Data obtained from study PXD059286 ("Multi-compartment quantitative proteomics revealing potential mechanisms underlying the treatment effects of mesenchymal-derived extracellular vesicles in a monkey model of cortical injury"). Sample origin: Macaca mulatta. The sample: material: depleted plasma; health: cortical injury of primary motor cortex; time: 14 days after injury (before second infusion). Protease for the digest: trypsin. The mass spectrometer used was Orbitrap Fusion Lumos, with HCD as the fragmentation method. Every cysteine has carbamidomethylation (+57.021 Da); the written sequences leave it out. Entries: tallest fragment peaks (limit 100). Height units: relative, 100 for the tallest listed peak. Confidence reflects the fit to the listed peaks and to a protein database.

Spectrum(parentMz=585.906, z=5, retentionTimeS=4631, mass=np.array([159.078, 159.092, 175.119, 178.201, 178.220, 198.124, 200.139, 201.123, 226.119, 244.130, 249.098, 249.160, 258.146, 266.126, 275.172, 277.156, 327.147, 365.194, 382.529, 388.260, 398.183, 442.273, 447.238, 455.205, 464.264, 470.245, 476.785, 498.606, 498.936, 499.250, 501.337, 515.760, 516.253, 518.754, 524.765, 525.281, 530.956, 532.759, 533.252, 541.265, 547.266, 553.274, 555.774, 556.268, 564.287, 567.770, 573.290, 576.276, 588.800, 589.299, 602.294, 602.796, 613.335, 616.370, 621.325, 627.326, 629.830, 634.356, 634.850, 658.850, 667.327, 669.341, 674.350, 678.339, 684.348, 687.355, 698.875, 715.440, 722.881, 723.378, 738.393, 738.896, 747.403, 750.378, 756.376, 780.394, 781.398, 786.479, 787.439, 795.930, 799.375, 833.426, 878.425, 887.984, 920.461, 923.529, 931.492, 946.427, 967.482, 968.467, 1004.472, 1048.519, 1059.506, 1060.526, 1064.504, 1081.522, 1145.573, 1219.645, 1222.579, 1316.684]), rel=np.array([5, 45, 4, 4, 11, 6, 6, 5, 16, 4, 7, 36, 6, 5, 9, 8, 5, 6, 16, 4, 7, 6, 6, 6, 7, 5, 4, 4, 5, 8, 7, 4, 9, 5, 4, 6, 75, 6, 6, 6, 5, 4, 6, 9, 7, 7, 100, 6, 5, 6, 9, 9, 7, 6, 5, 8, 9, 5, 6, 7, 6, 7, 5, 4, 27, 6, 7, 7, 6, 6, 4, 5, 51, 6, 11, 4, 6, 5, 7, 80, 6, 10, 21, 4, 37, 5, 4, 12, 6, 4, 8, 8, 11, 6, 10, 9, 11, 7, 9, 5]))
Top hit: YLDKTEQWSALPPETKDHAVDLIQK
ID confidence: 99%
Modifications: none | Chemical formula: C132H205N33O42 | Monoisotopic mass: 2924.4920 Da | Explained intensity: 45% | Bonds covered: 18 of 24 | Precursor neutral mass: 2924.494 Da
What each peak is:
159.078 → int. SA
159.092 → immonium W
244.130 → int. DK
249.160 → a2
258.146 → y2-NH3
275.172 → y2
277.156 → b2
388.260 → y3
498.606 → y13+++
498.936 → y13+++ iso1
501.337 → y4
530.956 → y14+++
532.759 → b8++
576.276 → b9++
602.796 → b10-H2O++
616.370 → y5
621.325 → b5
634.356 → y11++
698.875 → y12++
715.440 → y6
738.393 → y13-H2O++
738.896 → y13-NH3++
747.403 → y13++
750.378 → b6
756.376 → b13-H2O++
786.479 → y7
795.930 → y14++
878.425 → b7
887.984 → y16++
923.529 → y8
931.492 → y17++
1064.504 → b8
1222.579 → b10
1316.684 → y23-NH3++